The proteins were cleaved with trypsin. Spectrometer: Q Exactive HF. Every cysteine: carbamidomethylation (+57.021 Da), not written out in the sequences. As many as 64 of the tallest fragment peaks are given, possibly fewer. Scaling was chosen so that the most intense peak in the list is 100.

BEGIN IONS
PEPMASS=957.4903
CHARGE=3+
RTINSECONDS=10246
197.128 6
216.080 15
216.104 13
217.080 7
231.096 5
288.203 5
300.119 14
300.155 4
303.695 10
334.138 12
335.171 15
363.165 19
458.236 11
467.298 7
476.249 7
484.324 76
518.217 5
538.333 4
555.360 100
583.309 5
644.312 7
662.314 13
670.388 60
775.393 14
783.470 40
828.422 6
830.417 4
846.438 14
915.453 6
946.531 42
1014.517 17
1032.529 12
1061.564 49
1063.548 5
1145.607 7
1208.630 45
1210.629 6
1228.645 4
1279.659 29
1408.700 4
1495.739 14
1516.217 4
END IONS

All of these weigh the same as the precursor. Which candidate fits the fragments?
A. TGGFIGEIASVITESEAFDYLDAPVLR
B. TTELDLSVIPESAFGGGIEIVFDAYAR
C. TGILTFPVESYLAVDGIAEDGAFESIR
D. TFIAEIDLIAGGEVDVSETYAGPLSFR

Option A. The matched b and y ions number 18 for A, 0 for B, 3 for C and 0 for D.

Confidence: 0.99
Annotation:
- 197.128: internal-PV
- 217.080: internal-ES
- 231.096: internal-TE
- 288.203: y2
- 300.155: internal-IGE
- 334.138: internal-AFD
- 335.171: a4
- 363.165: b4
- 458.236: b5-H2O
- 467.298: y4-NH3
- 476.249: b5
- 484.324: y4
- 538.333: y5-NH3
- 555.360: y5
- 662.314: b7
- 670.388: y6
- 775.393: b8
- 783.470: y7
- 828.422: b9-H2O
- 846.438: b9
- 915.453: b10-H2O
- 946.531: y8
- 1014.517: b11-H2O
- 1032.529: b11
- 1061.564: y9
- 1145.607: b12
- 1208.630: y10
- 1228.645: b13-H2O
- 1279.659: y11
- 1408.700: y12
- 1495.739: y13